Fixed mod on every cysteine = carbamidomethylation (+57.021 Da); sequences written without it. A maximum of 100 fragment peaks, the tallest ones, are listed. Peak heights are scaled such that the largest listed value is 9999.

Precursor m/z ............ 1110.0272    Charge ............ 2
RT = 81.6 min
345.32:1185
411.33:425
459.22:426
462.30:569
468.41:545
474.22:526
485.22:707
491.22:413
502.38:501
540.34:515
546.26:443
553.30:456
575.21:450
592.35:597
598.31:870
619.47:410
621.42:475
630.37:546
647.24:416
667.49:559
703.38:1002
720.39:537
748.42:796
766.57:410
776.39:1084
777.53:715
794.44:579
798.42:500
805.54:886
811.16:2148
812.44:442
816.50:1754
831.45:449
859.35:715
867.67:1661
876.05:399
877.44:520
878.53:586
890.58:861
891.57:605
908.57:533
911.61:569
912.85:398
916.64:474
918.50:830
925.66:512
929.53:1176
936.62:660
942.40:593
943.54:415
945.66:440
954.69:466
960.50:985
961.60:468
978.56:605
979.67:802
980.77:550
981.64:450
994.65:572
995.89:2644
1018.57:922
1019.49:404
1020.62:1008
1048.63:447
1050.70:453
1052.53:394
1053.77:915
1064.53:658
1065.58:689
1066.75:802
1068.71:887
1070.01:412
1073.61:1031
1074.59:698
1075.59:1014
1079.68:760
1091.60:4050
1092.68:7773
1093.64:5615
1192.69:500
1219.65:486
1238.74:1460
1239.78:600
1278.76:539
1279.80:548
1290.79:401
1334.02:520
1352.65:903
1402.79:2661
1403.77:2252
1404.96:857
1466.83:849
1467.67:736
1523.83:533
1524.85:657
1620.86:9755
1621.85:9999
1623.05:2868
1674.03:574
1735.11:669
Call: LDAGQLPGPMGYSDLYEHVR via the M+1 peak (25%); else LDAGQ(+0.98)LPGPMGYSDLYEHVR (10%)
Neutral mass: 2218.040 Da (M+1 peak)
Fragment matches under the best match:
411.33 → y3
468.41 → b5-NH3
485.22 → b5
540.34 → y4
598.31 → b6
667.49 → a7
703.38 → y5
798.42 → y6-H2O
811.16 → y14++
816.50 → y6
831.45 → b9-H2O
867.67 → y15++
995.89 → y18++
1018.57 → y8
1020.62 → b11-NH3
1238.74 → y10
1239.78 → y10 isotope
1352.65 → y11-NH3
1402.79 → b14
1403.77 → b14 isotope
1466.83 → y12
1467.67 → y12 isotope
1523.83 → y13
1620.86 → y14
1621.85 → y14 isotope

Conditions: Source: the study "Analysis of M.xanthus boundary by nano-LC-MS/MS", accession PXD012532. The material is from Myxococcus xanthus DK 1622. Experimental condition: strain: DK1622; material: colony cells from interaction zone; medium: CTT agar (1.5%); pairing: wild type with wild type (non-boundary); genotype: wild type. Proteolysis was carried out with trypsin. Tandem mass spectra were obtained on LTQ Orbitrap Velos by means of CID fragmentation. Fragment m/z values are accurate only to about 0.5.